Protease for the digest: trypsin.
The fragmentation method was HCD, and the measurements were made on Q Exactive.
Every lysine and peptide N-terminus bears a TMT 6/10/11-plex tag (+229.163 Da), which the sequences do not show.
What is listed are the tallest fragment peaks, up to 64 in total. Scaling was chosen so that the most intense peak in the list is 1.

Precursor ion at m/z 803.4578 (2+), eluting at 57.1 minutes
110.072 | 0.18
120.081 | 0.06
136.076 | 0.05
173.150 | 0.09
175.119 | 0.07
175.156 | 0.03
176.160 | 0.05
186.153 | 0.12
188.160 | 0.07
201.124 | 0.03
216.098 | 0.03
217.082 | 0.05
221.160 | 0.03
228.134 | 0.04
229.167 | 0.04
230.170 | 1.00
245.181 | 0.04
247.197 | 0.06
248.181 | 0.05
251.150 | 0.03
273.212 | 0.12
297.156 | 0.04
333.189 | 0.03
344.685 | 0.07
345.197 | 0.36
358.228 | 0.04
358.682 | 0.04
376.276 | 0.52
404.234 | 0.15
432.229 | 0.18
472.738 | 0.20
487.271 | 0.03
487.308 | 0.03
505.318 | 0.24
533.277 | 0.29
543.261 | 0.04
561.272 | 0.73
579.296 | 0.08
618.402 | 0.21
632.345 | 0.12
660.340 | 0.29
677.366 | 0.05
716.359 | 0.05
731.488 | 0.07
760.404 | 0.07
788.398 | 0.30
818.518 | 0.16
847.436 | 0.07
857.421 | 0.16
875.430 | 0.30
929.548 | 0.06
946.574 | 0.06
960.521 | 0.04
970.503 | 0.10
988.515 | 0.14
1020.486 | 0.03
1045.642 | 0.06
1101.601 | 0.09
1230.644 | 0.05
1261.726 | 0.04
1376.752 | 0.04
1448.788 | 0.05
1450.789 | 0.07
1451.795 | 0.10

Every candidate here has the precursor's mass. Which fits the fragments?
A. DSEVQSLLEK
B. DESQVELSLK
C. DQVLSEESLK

The peptide is DSEVQSLLEK (A). b and y ion matches: 17 for A, 8 for B and 4 for C.

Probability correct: 99%
Explained peaks:
SL internal: 201.124
QS internal: 216.098
SE internal: 217.082
VQ internal: 228.134
whole tag: 230.170
b1+: 345.197
y1+: 376.276
a2+: 404.234
b2+: 432.229
y2-H2O+: 487.308
y2+: 505.318
a3+: 533.277
b3-H2O+: 543.261
b3+: 561.272
y3+: 618.402
a4+: 632.345
b4+: 660.340
y4+: 731.488
a5+: 760.404
b5+: 788.398
y5+: 818.518
a6+: 847.436
b6-H2O+: 857.421
b6+: 875.430
y6-NH3+: 929.548
y6+: 946.574
a7+: 960.521
b7-H2O+: 970.503
b7+: 988.515
y7+: 1045.642
b8+: 1101.601
b9+: 1230.644
y9+: 1261.726